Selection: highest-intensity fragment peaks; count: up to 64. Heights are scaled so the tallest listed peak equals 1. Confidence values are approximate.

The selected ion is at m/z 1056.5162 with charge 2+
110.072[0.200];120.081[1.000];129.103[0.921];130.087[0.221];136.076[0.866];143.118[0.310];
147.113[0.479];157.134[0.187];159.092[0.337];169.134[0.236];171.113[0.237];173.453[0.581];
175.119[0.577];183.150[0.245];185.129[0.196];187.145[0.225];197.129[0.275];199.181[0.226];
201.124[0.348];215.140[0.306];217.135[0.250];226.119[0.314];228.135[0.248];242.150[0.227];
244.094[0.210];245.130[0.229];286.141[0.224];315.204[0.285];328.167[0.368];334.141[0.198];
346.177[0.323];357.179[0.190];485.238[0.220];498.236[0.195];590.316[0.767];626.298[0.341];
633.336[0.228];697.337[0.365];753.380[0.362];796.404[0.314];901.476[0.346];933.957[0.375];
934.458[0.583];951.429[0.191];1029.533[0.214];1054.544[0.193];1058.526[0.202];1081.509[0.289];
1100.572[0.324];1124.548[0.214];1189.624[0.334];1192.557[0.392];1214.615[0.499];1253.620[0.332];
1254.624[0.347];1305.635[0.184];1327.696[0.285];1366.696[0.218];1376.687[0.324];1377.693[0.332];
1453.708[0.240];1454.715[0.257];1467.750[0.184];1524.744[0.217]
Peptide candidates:
1) GNSSVAETLSEQIVAGAM[Oxidation]GFK | strong, 90%
Elemental formula: C89H146N24O33S; Calculated mass: 2111.0205 Da; Mass error: -1.2 ppm; Explained intensity: 26%; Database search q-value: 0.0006; Precursor neutral mass: 2111.018 Da; Order not fixed by the main ion series: G1-E7, S10-I13, G16-A17, M18-F20
Interpreted peaks: 120.081 immonium F, 129.103 y1-H2O, 130.087 y1-NH3, 147.113 y1, 498.236 y4, 626.298 y6, 633.336 y7-CH4SO, 697.337 y7, 796.404 y8, 1189.624 y12-CH4SO, 1253.620 y12, 1254.624 y12 M+1, 1366.696 y13, 1467.750 y14

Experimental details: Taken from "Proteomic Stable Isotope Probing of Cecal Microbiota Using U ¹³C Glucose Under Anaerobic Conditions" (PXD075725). Experimental condition: organism: mouse cecal microbiota; treatment: 100% U-13C glucose labelling; medium: deoxygenated M9 medium with 0.3 g/L sodium thioglycolate; setting: anaerobic incubation. The digesting enzyme was trypsin. Data were collected with HCD fragmentation on Orbitrap Fusion Lumos.